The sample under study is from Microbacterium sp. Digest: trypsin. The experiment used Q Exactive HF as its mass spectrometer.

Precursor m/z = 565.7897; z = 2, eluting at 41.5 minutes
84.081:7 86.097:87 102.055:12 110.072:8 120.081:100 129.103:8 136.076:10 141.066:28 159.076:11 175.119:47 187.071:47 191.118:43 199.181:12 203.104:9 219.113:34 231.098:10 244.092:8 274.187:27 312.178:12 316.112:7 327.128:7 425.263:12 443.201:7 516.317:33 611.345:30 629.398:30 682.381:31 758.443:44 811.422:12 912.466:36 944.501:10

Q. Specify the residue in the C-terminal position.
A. Residue: arginine (R).

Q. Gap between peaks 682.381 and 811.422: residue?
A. A difference of 129.041 is observed; it matches glutamate (E), residue mass 129.043.

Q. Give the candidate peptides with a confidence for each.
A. FATEAWLHR
Reliability: 0.99

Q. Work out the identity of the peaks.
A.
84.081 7 ?
86.097 87 imm(L/I)
102.055 12 imm(E)
110.072 8 imm(H)
120.081 100 imm(F)
129.103 8 ?
136.076 10 ?
141.066 28 ?
159.076 11 ?
175.119 47 y1
187.071 47 ?
191.118 43 a2
199.181 12 ?
203.104 9 internal-TE-CO
219.113 34 b2
231.098 10 internal-TE
244.092 8 ?
274.187 27 ?
312.178 12 y2
316.112 7 ?
327.128 7 ?
425.263 12 y3
443.201 7 ?
516.317 33 ?
611.345 30 y4
629.398 30 ?
682.381 31 y5
758.443 44 ?
811.422 12 y6
912.466 36 y7
944.501 10 ?

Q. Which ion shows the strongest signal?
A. What appears at m/z 120.081 is imm(F), namely the immonium ion of phenylalanine.